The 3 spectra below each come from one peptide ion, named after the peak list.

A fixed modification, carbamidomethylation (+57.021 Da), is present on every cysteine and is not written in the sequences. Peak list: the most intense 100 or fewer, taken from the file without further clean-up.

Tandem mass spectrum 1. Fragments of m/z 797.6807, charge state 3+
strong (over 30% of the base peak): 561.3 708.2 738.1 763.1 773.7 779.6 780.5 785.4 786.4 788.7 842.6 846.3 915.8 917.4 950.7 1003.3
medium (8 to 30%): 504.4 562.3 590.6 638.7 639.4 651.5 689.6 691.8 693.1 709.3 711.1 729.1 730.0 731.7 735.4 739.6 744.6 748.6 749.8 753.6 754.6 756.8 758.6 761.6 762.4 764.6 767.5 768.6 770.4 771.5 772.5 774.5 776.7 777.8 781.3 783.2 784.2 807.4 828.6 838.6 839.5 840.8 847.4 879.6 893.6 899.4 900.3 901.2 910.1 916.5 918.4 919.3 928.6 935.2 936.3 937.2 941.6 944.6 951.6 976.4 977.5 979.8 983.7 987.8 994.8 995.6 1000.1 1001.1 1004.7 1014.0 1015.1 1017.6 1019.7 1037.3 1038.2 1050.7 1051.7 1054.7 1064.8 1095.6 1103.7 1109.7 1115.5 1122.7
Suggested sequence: FSSDDYMAPTPDWAVFGAEER
Reliability: secure
Theoretical neutral mass: 2390.0161 Da | Residues the ladder does not order: S2-M7, D12-A14, A18-R21
Ions assigned:
ion	m/z
y14^2	773.7
y13^2	738.1
y6	708.2
b7	846.3
b8	917.4
y5	561.3
b15^2	842.6
b16^2	915.8
b8 M+1	918.4
b17^2	944.6
y6 M+1	709.3
b7 M+1	847.4
y7	807.4
y20^2	1122.7
y5 M+1	562.3
b10	1115.5
y12^2	689.6
y10^2	590.6
y4	504.4

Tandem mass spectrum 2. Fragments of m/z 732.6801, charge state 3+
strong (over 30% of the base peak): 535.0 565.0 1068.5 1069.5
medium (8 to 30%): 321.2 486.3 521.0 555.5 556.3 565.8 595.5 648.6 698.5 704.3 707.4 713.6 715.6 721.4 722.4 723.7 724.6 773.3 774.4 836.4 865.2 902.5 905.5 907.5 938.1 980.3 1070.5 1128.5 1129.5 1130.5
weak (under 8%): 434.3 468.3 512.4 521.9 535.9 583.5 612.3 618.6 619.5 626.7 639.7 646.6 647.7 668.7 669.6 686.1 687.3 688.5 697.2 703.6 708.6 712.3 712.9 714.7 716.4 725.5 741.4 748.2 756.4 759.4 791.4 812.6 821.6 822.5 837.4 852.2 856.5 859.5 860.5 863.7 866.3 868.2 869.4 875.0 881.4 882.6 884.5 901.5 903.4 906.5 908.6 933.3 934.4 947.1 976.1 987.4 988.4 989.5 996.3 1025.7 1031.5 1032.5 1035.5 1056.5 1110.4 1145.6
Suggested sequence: VVHIQVDNYPEESMSYGTK
Reliability: secure
Theoretical neutral mass: 2195.0205 Da | Residues the ladder does not order: V1-D7, S13-S15, Y16-K19
Ions assigned:
ion	m/z
y10^2	565.0
b9	1068.5
b9^2	535.0
y10	1128.5
y7	773.3
b8	905.5
y7 M+1	774.4
y8	902.5
b8 M+1	906.5
y4	468.3
b7	791.4
y9	1031.5

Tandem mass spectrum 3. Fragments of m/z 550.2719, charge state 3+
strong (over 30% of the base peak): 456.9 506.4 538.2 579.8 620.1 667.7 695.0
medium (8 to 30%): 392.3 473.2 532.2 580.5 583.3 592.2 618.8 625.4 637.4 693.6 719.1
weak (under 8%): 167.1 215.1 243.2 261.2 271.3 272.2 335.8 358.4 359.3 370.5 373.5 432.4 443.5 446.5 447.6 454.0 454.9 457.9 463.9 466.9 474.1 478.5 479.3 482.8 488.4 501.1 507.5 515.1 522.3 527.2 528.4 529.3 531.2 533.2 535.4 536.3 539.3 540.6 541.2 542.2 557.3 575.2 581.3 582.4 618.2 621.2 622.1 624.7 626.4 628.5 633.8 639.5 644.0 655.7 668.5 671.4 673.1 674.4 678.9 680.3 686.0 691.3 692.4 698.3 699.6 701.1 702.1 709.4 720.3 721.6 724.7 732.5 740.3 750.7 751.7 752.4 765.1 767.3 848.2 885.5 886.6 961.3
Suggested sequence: EMDDFVELELRPR
Reliability: secure
Theoretical neutral mass: 1647.7927 Da | Residues the ladder does not order: E1-M2, L8-R11, P12-R13
Ions assigned:
ion	m/z
y8^2	506.4
y7^2	456.9
y11^2	695.0
y9^2	579.8
b5-H2O	620.1
y10^2	637.4
b6-H2O	719.1
b4-H2O	473.2
y6^2	392.3
b5-H2O M+1	621.2
b6-H2O M+1	720.3
y2	272.2
b4-H2O M+1	474.1
b2	261.2

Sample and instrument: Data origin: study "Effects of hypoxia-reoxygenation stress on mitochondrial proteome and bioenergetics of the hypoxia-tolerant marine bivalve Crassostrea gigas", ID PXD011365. The sample is from Magallana gigas. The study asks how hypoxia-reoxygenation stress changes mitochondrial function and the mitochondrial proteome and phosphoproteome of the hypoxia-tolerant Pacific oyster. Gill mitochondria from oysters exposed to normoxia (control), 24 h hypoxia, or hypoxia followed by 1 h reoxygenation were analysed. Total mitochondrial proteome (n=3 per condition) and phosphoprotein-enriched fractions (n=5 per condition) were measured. Digestion of the proteins employed trypsin. MS2 resolution: low (0.5 m/z tolerance).